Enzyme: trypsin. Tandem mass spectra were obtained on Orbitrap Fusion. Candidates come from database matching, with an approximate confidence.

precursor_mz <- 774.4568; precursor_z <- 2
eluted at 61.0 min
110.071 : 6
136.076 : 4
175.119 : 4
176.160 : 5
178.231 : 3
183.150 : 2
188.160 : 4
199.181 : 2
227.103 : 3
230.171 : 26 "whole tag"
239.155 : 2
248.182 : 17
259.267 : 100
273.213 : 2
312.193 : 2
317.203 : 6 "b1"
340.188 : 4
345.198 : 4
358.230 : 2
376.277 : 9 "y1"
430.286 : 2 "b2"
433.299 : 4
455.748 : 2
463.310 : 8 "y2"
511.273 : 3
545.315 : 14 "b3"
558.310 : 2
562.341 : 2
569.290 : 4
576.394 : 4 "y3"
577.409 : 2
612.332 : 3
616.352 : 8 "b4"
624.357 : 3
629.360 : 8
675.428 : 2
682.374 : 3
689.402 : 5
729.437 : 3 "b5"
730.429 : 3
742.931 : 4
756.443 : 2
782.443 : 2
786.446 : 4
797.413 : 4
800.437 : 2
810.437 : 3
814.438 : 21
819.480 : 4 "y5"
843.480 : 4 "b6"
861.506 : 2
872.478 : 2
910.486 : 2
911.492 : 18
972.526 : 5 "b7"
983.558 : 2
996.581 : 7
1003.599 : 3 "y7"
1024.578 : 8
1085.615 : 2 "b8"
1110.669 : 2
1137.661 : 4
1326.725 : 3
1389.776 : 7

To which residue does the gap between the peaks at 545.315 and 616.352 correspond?
They sit 71.037 apart, and that matches alanine (A) (residue mass 71.037).

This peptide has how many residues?
Its length is 10 residues.

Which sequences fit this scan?
#1 [+229.1629]-SLDAINELSK[+229.1629] [99%]

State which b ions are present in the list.
b1, b2, b3, b4, b5, b6, b7 and b8.